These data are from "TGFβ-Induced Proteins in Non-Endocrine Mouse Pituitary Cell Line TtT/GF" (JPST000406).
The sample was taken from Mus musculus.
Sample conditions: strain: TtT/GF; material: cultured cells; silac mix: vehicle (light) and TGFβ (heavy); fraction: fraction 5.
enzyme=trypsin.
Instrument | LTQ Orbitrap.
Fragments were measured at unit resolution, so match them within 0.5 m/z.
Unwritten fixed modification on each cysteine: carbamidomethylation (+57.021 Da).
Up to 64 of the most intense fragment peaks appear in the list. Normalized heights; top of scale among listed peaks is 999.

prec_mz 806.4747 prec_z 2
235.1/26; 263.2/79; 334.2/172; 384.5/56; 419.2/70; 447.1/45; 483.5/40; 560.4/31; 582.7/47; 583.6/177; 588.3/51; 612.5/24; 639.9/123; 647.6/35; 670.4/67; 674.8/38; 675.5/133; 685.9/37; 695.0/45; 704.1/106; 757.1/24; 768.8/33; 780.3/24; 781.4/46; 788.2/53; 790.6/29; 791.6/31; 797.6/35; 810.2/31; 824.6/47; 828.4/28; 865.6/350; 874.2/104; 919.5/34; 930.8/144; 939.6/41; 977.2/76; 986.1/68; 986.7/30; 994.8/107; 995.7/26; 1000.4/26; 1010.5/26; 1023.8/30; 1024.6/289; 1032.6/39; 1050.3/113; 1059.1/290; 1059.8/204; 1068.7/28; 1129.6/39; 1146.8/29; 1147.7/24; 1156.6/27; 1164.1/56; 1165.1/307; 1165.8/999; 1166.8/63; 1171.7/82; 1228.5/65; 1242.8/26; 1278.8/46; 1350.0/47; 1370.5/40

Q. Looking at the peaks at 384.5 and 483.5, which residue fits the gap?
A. The distance between the peaks is 99.0, which fits the residue mass of valine (V), 99.1.

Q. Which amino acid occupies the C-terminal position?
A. K, lysine.

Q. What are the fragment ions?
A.
384.5  y3 +K(+6)PK(+6)
483.5  y4 +V
612.5  y5 +E
824.6  y7 +LV
939.6  y8 +D
1068.7  y9 +E
1165.8  y10 +P
583.6  y10^2
1278.8  y11 +L
639.9  y11^2
1350.0  y12 +A
675.5  y12^2
757.1  y13^2 +Y
263.2  b2 +VY
334.2  b3 +A
447.1  b4 +L
788.2  b7 +PED
1000.4  b9 +LV
1129.6  b10 +E
1228.5  b11 +V
235.1  a2
419.2  a4
797.6  prec-H2O^2
1166.8  y10 iso1

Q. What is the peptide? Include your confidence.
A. VYALPEDLVEVK(+6)PK(+6) - 99%

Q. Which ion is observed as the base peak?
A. The m/z 1165.8 peak is y10, meaning the last 10 residues (PEDLVEVKPK), charge 1+.